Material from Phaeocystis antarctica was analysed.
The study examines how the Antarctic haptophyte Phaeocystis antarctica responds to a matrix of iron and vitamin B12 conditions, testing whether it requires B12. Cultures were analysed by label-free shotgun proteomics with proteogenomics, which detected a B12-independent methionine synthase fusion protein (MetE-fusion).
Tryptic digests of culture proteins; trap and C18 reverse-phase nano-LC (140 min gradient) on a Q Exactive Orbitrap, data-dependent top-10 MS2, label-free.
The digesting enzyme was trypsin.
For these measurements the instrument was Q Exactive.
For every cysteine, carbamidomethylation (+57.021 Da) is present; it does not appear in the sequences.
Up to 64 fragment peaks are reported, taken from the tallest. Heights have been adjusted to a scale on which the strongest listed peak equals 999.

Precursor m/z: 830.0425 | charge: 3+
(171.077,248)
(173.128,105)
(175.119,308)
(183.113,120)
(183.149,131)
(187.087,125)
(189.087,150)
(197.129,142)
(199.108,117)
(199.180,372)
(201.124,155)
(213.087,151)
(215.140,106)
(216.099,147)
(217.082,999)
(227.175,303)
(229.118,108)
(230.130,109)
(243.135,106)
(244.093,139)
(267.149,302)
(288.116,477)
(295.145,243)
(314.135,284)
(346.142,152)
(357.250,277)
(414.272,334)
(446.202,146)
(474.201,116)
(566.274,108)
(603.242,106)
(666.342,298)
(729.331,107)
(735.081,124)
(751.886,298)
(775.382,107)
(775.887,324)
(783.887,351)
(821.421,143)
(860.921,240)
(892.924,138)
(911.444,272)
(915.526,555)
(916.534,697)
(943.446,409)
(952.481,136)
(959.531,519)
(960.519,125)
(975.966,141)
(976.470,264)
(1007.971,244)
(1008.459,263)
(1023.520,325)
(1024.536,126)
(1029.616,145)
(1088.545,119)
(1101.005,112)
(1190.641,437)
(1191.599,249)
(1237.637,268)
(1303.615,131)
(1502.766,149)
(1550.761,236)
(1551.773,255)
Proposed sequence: TDAWETSM[+15.9949]PTDFMGPYREPLK
Assignment confidence: 0.85
Precursor error: -1.2 ppm | Intensity explained: 41% | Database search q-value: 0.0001 | From protein: FAD-dependent oxidoreductase domain-containing protein 1 (PANT1444_LOCUS49, A0A7S0DV94) | Order taken from the database: T1-D2, S7-M8, P9-D11, F12-M13, G14-E18, P19-K21
Marked peaks:
| m/z | ion |
|---|---|
| 189.087 | a2 |
| 217.082 | b2 |
| 288.116 | b3 |
| 314.135 | internal PTD |
| 346.142 | internal M[+15.9949]PT |
| 357.250 | y3 |
| 446.202 | a4 |
| 474.201 | b4 |
| 603.242 | b5 |
| 775.887 | y13 2+ |
| 860.921 | y15-CH4SO 2+ |
| 892.924 | y15 2+ |
| 911.444 | y16-CH4SO 2+ |
| 943.446 | y16 2+ |
| 959.531 | y8 |
| 975.966 | y17-CH4SO 2+ |
| 976.470 | y17-CH4SO 2+ 13C |
| 1007.971 | y17 2+ |
| 1101.005 | y18 2+ |
| 1237.637 | y10 |
| 1550.761 | y13 |
| 1551.773 | y13 13C |